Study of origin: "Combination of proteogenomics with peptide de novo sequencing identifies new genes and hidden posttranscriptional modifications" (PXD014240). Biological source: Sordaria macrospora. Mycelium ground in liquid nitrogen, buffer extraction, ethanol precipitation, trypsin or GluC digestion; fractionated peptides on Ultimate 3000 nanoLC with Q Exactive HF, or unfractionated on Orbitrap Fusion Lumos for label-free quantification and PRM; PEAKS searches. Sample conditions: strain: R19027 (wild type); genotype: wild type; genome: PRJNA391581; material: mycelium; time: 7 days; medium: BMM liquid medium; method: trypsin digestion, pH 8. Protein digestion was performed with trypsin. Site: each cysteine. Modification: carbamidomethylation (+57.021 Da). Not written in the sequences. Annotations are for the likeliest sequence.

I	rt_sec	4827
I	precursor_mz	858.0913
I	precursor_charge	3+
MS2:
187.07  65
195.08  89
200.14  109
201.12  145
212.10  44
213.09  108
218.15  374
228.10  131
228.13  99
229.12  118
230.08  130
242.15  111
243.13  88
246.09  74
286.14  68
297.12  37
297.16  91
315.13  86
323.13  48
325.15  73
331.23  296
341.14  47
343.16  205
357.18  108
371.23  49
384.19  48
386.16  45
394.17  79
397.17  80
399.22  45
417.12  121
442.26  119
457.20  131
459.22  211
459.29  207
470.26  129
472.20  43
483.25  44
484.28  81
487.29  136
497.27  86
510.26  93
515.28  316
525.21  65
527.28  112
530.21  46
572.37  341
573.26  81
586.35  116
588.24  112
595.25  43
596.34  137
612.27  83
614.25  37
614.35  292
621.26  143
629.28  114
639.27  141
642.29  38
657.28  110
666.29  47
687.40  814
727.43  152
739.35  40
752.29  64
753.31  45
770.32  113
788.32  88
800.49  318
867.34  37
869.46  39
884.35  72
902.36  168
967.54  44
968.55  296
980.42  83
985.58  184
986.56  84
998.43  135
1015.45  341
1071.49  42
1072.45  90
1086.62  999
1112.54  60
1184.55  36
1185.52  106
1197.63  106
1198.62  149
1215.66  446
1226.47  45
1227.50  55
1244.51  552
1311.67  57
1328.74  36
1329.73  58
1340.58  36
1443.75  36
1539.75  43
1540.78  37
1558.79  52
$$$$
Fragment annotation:
- 218.15: y2 +AK
- 331.23: y3 +I
- 459.29: y4 +Q
- 572.37: y5 +L
- 687.40: y6 +D
- 800.49: y7 +I
- 985.58: y9 +QG
- 1086.62: y10 +T
- 1215.66: y11 +E
- 1328.74: y12 +L
- 1443.75: y13 +D
- 657.28: b8
- 788.32: b9 +M
- 902.36: b10 +N
- 1015.45: b11 +I
- 1244.51: b13 +ND
- 200.14: y2-H2O
- 201.12: y2-NH3
- 442.26: y4-NH3
- 967.54: y9-H2O
- 968.55: y9-NH3
- 484.28: y9-H2O++
- 1197.63: y11-H2O
- 1198.62: y11-NH3
- 1540.78: y14-NH3
- 228.10: b3-H2O
- 315.13: b4-H2O
- 386.16: b5-H2O
- 639.27: b8-H2O
- 770.32: b9-H2O
- 884.35: b10-H2O
- 998.43: b11-NH3
- 1227.50: b13-NH3
- 1340.58: b14-NH3
- 629.28: a8
- 228.13: int. NI
- 229.12: int. DL
- 230.08: int. ND
- 242.15: int. LQ
- 243.13: int. LE
- 246.09: int. MN
- 286.14: int. GID
- 325.15: int. AN[Ammonia-loss]GV
- 343.16: int. IND
- 357.18: int. DLQ
- 399.22: int. GIDL
- 457.20: int. NIND
- 470.26: int. IDLQ
- 472.20: int. NDLE
First choice: ASSSAN[Ammonia-loss]GVMNINDLETQGIDLQIAK
Est. probability: 0.70
Not ruled out: nothing close